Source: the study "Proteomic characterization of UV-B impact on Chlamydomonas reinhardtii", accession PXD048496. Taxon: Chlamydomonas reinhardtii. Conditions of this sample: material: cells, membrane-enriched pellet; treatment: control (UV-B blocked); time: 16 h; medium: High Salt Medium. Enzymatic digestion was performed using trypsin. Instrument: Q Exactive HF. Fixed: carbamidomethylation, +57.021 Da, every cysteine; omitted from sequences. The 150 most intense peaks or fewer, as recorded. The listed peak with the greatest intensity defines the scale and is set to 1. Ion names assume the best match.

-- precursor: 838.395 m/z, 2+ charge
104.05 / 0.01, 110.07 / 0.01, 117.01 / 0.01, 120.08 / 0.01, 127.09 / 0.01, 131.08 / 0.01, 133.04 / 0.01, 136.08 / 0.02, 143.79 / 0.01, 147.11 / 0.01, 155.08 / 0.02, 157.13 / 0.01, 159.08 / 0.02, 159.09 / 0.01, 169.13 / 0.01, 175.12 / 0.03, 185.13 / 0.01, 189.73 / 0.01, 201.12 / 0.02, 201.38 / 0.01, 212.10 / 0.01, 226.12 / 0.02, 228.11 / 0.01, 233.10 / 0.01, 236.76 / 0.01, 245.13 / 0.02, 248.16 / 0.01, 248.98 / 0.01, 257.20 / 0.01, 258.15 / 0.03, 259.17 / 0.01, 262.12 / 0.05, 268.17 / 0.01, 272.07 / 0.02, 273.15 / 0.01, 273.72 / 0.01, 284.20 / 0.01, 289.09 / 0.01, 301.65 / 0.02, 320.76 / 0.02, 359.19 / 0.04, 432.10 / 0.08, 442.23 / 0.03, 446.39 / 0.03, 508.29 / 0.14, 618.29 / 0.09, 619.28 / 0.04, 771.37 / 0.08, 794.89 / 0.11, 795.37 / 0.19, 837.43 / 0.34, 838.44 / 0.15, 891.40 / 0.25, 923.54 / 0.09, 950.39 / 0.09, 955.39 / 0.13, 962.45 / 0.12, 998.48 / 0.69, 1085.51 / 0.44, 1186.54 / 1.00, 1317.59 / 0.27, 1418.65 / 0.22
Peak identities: 175.12 y1, 508.29 y4, 998.48 y8, 1085.51 y9, 1186.54 y10, 1317.59 y11, 1418.65 y12, 794.89 y14^2+, 159.08 b2, 258.15 b3, 359.19 b4, 131.08 a2, 201.12 int. VT, 233.10 int. TM, 245.13 int. PF, 104.05 immonium M, 120.08 immonium F, 136.08 immonium Y
Likeliest peptide: SAVTMTSPFMDAYVR
Conf.: confident, 99%
PTMs: none
Calculated monoisotopic mass: 1674.7746 Da
Cleavages seen: 9 of 14
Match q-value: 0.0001
Organism: Chlamydomonas reinhardtii
Residues the ladder does not order: P8-D11, A12-V14